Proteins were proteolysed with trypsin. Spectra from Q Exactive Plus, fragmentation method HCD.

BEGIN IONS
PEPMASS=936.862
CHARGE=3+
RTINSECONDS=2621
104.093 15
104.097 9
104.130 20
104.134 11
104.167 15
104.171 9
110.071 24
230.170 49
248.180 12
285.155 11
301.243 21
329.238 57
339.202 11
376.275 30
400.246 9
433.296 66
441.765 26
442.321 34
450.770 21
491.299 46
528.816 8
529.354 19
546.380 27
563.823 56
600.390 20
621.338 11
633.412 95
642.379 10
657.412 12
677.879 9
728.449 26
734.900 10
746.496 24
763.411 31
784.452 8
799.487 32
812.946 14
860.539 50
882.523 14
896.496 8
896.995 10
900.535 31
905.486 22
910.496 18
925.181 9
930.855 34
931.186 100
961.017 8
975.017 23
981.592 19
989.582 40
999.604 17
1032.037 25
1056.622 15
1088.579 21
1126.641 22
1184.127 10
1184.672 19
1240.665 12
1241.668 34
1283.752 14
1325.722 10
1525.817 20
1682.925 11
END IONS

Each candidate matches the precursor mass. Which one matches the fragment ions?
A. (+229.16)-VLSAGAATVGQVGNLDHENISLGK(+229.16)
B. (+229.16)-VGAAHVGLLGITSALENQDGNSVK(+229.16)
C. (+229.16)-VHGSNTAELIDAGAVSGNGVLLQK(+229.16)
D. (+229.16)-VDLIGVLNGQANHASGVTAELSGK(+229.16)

Answer A: (+229.16)-VLSAGAATVGQVGNLDHENISLGK(+229.16). Ion types: b and y; matched: 36 for A, 3 for B, 4 for C and 6 for D.

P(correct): 99%
Fragment annotation: Imm-H 110.071, intact tag 230.170, internal VGQ 285.155, a1 301.243, b1 329.238, y1 376.275, y2 433.296, b2 442.321, b3 529.354, y3 546.380, y8²⁺ 563.823, b4 600.390, y9²⁺ 621.338, y4 633.412, b5 657.412, y10²⁺ 677.879, b6 728.449, y11²⁺ 734.900, y5 746.496, y12²⁺ 763.411, b7 799.487, y13²⁺ 812.946, y6 860.539, b8-H2O 882.523, b8 900.535, y15²⁺ 905.486, b17²⁺ 910.496, parent-H2O³⁺ 930.855, parent-NH3³⁺ 931.186, b18²⁺ 975.017, b9-H2O 981.592, y7 989.582, b9 999.604, b19²⁺ 1032.037, b10 1056.622, b20²⁺ 1088.579, y8 1126.641, y22²⁺ 1184.127, b11 1184.672, y23²⁺ 1240.665, y9 1241.668, b12 1283.752, y12 1525.817, b16 1682.925